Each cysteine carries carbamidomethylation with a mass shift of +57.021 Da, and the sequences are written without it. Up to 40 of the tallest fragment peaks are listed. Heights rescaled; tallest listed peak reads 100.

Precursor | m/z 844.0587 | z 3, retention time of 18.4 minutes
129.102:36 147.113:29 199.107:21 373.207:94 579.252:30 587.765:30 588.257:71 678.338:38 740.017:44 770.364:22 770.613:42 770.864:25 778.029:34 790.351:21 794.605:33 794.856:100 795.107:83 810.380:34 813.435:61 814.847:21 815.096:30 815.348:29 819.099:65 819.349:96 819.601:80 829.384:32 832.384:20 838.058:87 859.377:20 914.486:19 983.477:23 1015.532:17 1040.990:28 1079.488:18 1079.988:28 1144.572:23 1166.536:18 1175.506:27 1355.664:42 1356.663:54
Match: TPN(deam)HDGGKHTEPNETTPLTEPEK
Match probability: 85%
Competing matches: none found
Modified residues: deamidation on N3 | Formula: C106H164N30O42 | Theoretical neutral mass: 2529.1619 Da | Precursor error: -3.0 ppm | Matched intensity: 51% | Bonds covered: 9 of 22 | Protein: Neural cell adhesion molecule 1 (NCAM1, P13591) | Organism: Homo sapiens | Precursor neutral mass: 2529.154 Da
Fragment ions: y1 at 147.113 | y3 at 373.207 | y7 at 813.435 | y8 at 914.486 | y9 at 1015.532 | y10 at 1144.572 | y12 at 1355.664 | y12++ at 678.338 | y21++ at 1166.536 | y21+++ at 778.029 | y22+++ at 810.380 | b2 at 199.107 | b11 at 1175.506 | b11++ at 588.257 | b16++ at 859.377 | b20++ at 1079.488 | y1-H2O at 129.102 | b8-H2O at 790.351 | b11-H2O++ at 579.252 | precursor-H2O+++ at 838.058 | b20++ isotope at 1079.988 | y12 isotope at 1356.663

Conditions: In terms of species, the sample is from Homo sapiens. Sample conditions: clinical group: histologically normal; time: fetal; material: brain; extract: SDS-PAGE gel protein fractionation; method: gel fractionation, LTQ Orbitrap Velos; fraction: 07. Digestion was done with trypsin. The peptide ions were fragmented by HCD.